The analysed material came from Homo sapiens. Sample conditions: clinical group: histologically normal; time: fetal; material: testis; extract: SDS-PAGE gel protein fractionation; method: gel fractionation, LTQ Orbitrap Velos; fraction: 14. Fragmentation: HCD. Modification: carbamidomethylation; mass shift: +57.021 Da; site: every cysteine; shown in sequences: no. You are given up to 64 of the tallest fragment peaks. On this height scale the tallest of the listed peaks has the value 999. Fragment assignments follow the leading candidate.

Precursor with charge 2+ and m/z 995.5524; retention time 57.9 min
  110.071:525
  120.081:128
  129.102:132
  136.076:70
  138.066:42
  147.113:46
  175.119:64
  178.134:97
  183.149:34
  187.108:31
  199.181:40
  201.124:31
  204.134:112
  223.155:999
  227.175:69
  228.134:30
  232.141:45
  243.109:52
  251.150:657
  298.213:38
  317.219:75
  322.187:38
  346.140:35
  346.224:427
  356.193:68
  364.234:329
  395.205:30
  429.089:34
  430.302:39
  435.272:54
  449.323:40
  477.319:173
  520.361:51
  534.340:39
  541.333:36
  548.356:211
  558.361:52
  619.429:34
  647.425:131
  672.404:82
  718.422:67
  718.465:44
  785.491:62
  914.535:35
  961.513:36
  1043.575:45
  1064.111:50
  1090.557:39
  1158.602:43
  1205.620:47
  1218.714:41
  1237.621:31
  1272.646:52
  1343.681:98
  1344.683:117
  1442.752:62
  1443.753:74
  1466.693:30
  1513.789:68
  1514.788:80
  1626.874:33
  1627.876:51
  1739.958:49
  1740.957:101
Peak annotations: 223.155 -> a2, 251.150 -> b2, 110.071 -> Imm-H, 346.224 -> b3-H2O, 364.234 -> b3, 548.356 -> b5, 477.319 -> b4, 647.425 -> b6, 1344.683 -> y12 13C, 204.134 -> y2, 1740.957 -> y16 13C, 1343.681 -> y12, 672.404 -> y6, 1514.788 -> y14 13C, 317.219 -> y3, 1443.753 -> y13 13C, 227.175 -> int. IL, 1513.789 -> y14, 356.193 -> int. LNQ, 785.491 -> y7, 1442.752 -> y13, 243.109 -> int. NQ, 1272.646 -> y11, 558.361 -> y5, 1627.876 -> y15 13C, 520.361 -> a5, 1739.958 -> y16, 1205.620 -> b11, 1043.575 -> y9, 718.465 -> b7, 1158.602 -> y10, 199.181 -> int. IL-CO, 449.323 -> a4, 430.302 -> y4, 298.213 -> int. LLA, 541.333 -> y5-NH3, 914.535 -> y8, 619.429 -> a6, 1626.874 -> y15, 187.108 -> y2-NH3, 228.134 -> int. LN
Proposed sequence: HILLAVANDEELNQLLKG
Match confidence: 0.99
Elemental formula: C88H148N24O28
Monoisotopic mass: 1989.0895 Da
Matched intensity: 82%
Backbone bonds with an ion: 15 of 17
Order not shown by the fragments: H1-I2, K17-G18